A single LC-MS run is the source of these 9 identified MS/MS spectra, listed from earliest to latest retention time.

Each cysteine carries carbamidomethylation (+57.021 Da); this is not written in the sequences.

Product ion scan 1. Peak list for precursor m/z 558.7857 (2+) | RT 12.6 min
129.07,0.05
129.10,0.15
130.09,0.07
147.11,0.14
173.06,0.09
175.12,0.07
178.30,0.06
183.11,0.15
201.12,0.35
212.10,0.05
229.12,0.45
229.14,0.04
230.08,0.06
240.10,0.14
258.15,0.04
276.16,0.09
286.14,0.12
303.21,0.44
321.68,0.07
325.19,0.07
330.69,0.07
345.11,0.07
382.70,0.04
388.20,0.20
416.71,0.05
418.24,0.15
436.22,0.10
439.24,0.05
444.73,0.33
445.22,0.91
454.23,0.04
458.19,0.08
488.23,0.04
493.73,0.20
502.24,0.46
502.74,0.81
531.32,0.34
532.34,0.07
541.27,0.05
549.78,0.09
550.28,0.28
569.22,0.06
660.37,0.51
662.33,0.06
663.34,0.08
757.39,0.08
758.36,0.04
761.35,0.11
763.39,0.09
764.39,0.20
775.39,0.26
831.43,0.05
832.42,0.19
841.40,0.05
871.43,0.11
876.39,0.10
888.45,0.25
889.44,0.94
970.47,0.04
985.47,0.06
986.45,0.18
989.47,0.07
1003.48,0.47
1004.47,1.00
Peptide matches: {"IDGGNELDRK": "99%"}
Modifications: none
Explained intensity: 48%
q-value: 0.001
Interpreted peaks:
- y1-H2O, 129.10
- y1-NH3, 130.09
- y1, 147.11
- internal-DG, 173.06
- a2, 201.12
- b2, 229.12
- internal-DGG, 230.08
- a3, 258.15
- b3, 286.14
- y2, 303.21
- y5-H2O(2+), 321.68
- y5(2+), 330.69
- y3, 418.24
- y8-NH3(2+), 436.22
- y8(2+), 444.73
- y9-NH3(2+), 493.73
- y9(2+), 502.24
- y4, 531.32
- precursor-H2O(2+), 549.78
- precursor-NH3(2+), 550.28
- b6-NH3, 569.22
- y5, 660.37
- y6-NH3, 757.39
- y7, 831.43
- y8-NH3, 871.43
- y8, 888.45
- y9-H2O, 985.47
- y9-NH3, 986.45
- y9, 1003.48

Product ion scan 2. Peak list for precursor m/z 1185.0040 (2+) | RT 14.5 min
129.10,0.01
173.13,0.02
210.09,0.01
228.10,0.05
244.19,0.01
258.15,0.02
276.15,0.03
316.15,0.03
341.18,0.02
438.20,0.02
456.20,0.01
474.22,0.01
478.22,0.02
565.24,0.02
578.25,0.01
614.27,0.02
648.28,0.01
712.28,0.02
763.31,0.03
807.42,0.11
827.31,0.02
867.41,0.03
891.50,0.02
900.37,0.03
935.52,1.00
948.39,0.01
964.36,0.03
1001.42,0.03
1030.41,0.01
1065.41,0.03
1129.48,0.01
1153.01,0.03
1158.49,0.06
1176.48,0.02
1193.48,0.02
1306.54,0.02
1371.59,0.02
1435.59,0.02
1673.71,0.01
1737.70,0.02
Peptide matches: {"ASSIDSASNTELQTHDM[Oxidation]SSDEK": "99%"}
Modifications: oxidation on M17
Explained intensity: 30%
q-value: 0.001
Interpreted peaks:
- y1-H2O, 129.10
- b3-H2O, 228.10
- y2-H2O, 258.15
- y2, 276.15
- internal-SID, 316.15
- b4-H2O, 341.18
- b5-H2O, 456.20
- b5, 474.22
- y4, 478.22
- y5, 565.24
- b7-H2O, 614.27
- y6-CH4SO, 648.28
- y6, 712.28
- y7-CH4SO, 763.31
- y7, 827.31
- y8-CH4SO, 900.37
- y17(2+), 948.39
- y8, 964.36
- y9-CH4SO, 1001.42
- y9, 1065.41
- precursor-NH3(2+), 1176.48
- y10, 1193.48
- y11, 1306.54
- y12-CH4SO, 1371.59
- y12, 1435.59
- y15-CH4SO, 1673.71
- y15, 1737.70

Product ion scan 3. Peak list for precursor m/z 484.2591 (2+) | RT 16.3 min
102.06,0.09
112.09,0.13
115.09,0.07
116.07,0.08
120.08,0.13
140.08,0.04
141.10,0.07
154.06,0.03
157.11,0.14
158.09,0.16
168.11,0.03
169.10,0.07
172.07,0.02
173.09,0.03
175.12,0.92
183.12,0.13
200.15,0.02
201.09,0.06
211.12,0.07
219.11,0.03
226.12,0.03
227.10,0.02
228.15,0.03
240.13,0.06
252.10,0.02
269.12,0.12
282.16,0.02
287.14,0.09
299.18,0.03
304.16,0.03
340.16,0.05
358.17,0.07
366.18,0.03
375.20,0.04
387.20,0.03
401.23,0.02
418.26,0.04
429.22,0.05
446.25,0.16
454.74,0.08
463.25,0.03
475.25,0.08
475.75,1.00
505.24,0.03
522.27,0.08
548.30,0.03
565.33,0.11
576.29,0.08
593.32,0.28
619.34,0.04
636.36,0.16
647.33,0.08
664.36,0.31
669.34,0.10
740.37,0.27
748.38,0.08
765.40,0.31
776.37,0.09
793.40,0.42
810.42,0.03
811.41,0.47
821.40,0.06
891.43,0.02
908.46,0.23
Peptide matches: {"RAAFFAER": "99%"}
Modifications: none
Explained intensity: 81%
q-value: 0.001
Interpreted peaks:
- immonium E, 102.06
- immonium R-NH3, 112.09
- immonium F, 120.08
- y1-H2O, 157.11
- y1-NH3, 158.09
- internal-AE-CO, 173.09
- y1, 175.12
- a2, 200.15
- internal-AE, 201.09
- b2-NH3, 211.12
- internal-AF, 219.11
- b2, 228.15
- b3-NH3, 282.16
- y2-NH3, 287.14
- b3, 299.18
- y2, 304.16
- y3-NH3, 358.17
- internal-AFF, 366.18
- y3, 375.20
- a4, 418.26
- b4-NH3, 429.22
- b4, 446.25
- precursor-H2O(2+), 475.25
- precursor-NH3(2+), 475.75
- y4-NH3, 505.24
- y4, 522.27
- a5, 565.33
- b5-NH3, 576.29
- b5, 593.32
- a6, 636.36
- b6-NH3, 647.33
- b6, 664.36
- y5, 669.34
- y6, 740.37
- a7, 765.40
- b7-NH3, 776.37
- b7, 793.40
- y7, 811.41

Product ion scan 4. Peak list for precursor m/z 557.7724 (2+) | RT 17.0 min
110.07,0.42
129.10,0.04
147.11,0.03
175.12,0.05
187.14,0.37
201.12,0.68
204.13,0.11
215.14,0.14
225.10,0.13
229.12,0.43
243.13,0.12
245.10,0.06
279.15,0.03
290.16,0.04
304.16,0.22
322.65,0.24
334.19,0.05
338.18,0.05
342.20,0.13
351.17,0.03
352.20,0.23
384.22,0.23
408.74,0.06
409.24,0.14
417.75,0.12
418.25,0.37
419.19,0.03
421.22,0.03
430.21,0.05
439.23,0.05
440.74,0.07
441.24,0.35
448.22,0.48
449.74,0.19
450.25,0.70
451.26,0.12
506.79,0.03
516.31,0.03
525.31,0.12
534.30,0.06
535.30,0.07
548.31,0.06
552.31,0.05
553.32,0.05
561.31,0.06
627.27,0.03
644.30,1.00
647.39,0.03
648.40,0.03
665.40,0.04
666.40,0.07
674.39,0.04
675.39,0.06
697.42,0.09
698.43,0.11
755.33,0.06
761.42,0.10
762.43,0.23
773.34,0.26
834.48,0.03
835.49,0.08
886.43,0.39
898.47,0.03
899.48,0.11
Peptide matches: {"DILEPQDER": "98%"}
Modifications: none
Explained intensity: 36%
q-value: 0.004
Interpreted peaks:
- y1, 175.12
- a2, 201.12
- b2, 229.12
- y2, 304.16
- y5(2+), 322.65
- b3, 342.20
- y3, 419.19
- y5-NH3, 627.27
- y5, 644.30
- y6-H2O, 755.33
- y6, 773.34
- y7, 886.43

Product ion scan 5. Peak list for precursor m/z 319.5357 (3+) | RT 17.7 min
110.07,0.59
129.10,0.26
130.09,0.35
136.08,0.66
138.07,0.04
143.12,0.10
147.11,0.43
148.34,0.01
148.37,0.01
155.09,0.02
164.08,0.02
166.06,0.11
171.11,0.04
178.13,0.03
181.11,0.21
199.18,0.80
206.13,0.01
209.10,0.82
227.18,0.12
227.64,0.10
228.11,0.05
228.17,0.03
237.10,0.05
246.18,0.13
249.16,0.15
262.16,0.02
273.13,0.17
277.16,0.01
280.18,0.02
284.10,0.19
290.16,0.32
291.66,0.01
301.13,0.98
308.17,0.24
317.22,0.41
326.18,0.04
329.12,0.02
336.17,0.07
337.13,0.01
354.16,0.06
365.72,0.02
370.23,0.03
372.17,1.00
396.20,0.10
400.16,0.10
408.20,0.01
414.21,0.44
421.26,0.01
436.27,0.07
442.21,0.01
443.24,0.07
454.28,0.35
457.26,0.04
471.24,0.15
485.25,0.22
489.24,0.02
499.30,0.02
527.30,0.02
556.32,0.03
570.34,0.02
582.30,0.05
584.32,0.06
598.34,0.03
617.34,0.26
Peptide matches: {"ILLYHAVK": "99%"}
Modifications: none
Explained intensity: 61%
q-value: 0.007
Interpreted peaks:
- immonium H, 110.07
- y1-H2O, 129.10
- y1-NH3, 130.09
- immonium Y, 136.08
- y1, 147.11
- a2, 199.18
- b2, 227.18
- y4(2+), 227.64
- y2, 246.18
- internal-HAV, 308.17
- y3, 317.22
- y6(2+), 365.72
- internal-YHA, 372.17
- internal-LYH, 414.21
- y4-H2O, 436.27
- y4, 454.28
- internal-YHAV, 471.24
- internal-LYHA, 485.25
- internal-LLYH, 527.30
- y5, 617.34

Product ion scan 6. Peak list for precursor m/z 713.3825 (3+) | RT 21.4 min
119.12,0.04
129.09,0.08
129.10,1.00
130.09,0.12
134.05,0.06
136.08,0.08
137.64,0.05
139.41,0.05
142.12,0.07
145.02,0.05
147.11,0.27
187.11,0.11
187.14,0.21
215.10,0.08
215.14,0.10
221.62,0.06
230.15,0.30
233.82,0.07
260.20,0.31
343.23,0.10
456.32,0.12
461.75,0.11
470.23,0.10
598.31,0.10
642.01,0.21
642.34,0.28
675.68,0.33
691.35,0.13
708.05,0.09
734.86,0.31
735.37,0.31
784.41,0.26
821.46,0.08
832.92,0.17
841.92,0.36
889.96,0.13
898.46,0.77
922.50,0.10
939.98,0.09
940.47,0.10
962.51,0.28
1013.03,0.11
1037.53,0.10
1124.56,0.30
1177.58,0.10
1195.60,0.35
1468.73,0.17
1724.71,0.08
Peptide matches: {"ITKLDVSSVASDTERFELK": "99%"}
Modifications: none
Explained intensity: 85%
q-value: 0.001
Interpreted peaks:
- y1-H2O, 129.10
- y1-NH3, 130.09
- y1, 147.11
- internal-VS, 187.11
- a2, 187.14
- internal-DV, 215.10
- b2, 215.14
- internal-TK, 230.15
- y2, 260.20
- b3, 343.23
- b4, 456.32
- y7(2+), 461.75
- y10(2+), 598.31
- y17(3+), 642.01
- y17(3+) 13C, 642.34
- y12(2+), 691.35
- y13(2+), 734.86
- y13(2+) 13C, 735.37
- y14(2+), 784.41
- y6, 821.46
- y15-H2O(2+), 832.92
- y15(2+), 841.92
- y16-NH3(2+), 889.96
- y16(2+), 898.46
- y7, 922.50
- b17(2+), 939.98
- y17(2+), 962.51
- y18(2+), 1013.03
- y8, 1037.53
- y9, 1124.56
- y10-H2O, 1177.58
- y10, 1195.60
- y13, 1468.73

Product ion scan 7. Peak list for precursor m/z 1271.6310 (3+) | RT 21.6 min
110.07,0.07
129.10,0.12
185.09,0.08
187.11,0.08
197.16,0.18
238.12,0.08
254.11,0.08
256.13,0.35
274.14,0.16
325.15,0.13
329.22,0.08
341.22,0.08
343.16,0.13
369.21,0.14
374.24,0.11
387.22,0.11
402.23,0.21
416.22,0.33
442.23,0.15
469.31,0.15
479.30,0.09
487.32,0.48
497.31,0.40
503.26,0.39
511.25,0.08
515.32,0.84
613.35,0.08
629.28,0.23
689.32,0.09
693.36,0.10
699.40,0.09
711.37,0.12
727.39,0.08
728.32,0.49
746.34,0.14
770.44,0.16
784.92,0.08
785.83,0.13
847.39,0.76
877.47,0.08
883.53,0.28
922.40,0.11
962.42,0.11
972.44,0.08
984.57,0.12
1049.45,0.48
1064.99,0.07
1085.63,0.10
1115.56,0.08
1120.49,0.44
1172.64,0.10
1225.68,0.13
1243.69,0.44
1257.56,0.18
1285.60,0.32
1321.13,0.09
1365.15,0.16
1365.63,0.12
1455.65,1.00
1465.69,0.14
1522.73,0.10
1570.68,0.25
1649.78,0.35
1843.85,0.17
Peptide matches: {"KSSVLPSALTTSAPSSAVSVVSSVDPTHASDTGGESPGSR": "99%"}
Modifications: none
Explained intensity: 83%
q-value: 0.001
Interpreted peaks:
- immonium H, 110.07
- internal-PS, 185.09
- internal-SV, 187.11
- internal-PSA-H2O, 238.12
- internal-PSA, 256.13
- internal-SSV, 274.14
- internal-SAPS, 343.16
- internal-LPSA, 369.21
- a4, 374.24
- internal-SSVL, 387.22
- b4, 402.23
- y4, 416.22
- internal-PSSAV, 442.23
- a5, 487.32
- b5-H2O, 497.31
- y5, 503.26
- b5, 515.32
- b13-H2O(2+), 613.35
- y13(2+), 629.28
- y7, 689.32
- b7, 699.40
- y15(2+), 728.32
- y8, 746.34
- b8, 770.44
- b17-NH3(2+), 784.92
- y16(2+), 785.83
- y9, 847.39
- b19-H2O(2+), 877.47
- b9, 883.53
- y19(2+), 922.40
- y10, 962.42
- b10, 984.57
- y11, 1049.45
- y22(2+), 1064.99
- b11, 1085.63
- y12, 1120.49
- b12, 1172.64
- b13-H2O, 1225.68
- b13, 1243.69
- y27(2+), 1285.60
- y28(2+), 1321.13
- y15, 1455.65
- y31(2+), 1465.69
- y16, 1570.68
- y35(2+), 1649.78

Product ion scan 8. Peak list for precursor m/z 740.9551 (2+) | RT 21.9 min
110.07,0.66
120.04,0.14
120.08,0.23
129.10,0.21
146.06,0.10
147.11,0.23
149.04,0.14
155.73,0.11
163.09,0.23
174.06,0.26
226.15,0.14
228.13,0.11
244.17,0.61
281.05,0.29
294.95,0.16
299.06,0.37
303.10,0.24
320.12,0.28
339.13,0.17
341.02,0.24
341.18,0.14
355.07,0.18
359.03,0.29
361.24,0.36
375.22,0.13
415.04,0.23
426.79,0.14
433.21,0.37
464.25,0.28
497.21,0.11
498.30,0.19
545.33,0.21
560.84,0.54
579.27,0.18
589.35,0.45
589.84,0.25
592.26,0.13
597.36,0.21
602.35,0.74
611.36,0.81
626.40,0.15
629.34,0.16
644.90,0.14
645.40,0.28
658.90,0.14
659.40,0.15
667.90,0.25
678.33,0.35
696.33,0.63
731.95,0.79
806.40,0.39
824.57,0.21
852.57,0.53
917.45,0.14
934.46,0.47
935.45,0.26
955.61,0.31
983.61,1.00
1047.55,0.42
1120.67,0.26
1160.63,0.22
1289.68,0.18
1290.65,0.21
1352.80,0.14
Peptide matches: {"RVGTVLLIMHTLK": "98%"}
Modifications: none
Explained intensity: 42%
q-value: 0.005
Interpreted peaks:
- immonium H, 110.07
- y1-H2O, 129.10
- y1, 147.11
- y3, 361.24
- b8(2+), 426.79
- y4, 498.30
- b10(2+), 560.84
- b11-H2O(2+), 602.35
- b11(2+), 611.36
- b6, 626.40
- y5, 629.34
- b12-H2O(2+), 658.90
- b12-H2O(2+) 13C, 659.40
- b12(2+), 667.90
- precursor-H2O(2+), 731.95
- a8, 824.57
- b8, 852.57
- a9, 955.61
- b9, 983.61
- b10, 1120.67

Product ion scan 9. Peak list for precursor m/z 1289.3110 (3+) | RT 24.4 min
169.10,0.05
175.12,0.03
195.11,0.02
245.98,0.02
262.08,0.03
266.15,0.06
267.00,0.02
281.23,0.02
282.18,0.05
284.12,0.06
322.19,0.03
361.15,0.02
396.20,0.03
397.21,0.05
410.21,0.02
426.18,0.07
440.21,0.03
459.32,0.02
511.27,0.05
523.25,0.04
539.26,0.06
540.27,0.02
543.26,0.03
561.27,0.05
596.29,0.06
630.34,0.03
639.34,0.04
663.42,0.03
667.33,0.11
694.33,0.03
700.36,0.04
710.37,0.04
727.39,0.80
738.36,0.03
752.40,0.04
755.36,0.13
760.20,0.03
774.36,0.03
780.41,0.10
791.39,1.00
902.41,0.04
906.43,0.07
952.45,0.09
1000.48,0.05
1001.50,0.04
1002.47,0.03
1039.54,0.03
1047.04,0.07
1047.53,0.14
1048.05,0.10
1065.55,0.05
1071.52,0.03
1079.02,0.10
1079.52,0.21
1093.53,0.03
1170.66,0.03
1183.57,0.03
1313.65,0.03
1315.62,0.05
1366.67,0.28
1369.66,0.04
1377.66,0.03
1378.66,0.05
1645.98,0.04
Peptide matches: {"SLVNM[Oxidation]PADGVTVDPALLPPACLGALGDLSVDPPM[Oxidation]QFR": "90%"}
Modifications: oxidation on M5 and oxidation on M34
Explained intensity: 61%
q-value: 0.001
Interpreted peaks:
- y1, 175.12
- internal-PPA, 266.15
- b3-H2O, 282.18
- internal-PAD, 284.12
- y2, 322.19
- internal-VNM[Oxidation], 361.15
- y6(2+), 396.20
- b4-NH3, 397.21
- internal-PPAC, 426.18
- internal-PADGV, 440.21
- internal-PPACL, 539.26
- b5-H2O, 543.26
- b5, 561.27
- internal-PPACLG, 596.29
- y5-CH4SO, 630.34
- y5, 694.33
- y6-CH4SO, 727.39
- y6-NH3, 774.36
- y6, 791.39
- y7, 906.43
- b10, 1000.48
- y20(2+), 1079.02
- y20(2+) 13C, 1079.52
- b12-NH3, 1183.57
- y12-CH4SO, 1313.65
- b13, 1315.62
- y12, 1377.66
- y12 13C, 1378.66

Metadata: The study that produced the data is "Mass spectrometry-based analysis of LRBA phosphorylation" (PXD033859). Source organism: Mus musculus. Myc-tagged LRBA was overexpressed with the vasopressin V2 receptor in HEK293T cells and treated with the V2R agonist dDAVP or vehicle. LRBA was pulled down, gel-separated and digested with different proteases to map phosphorylation sites. Recorded for this sample: strain: HEK293T; extract: trypsin digest. Digest: trypsin. MS/MS acquired on Orbitrap Fusion Lumos.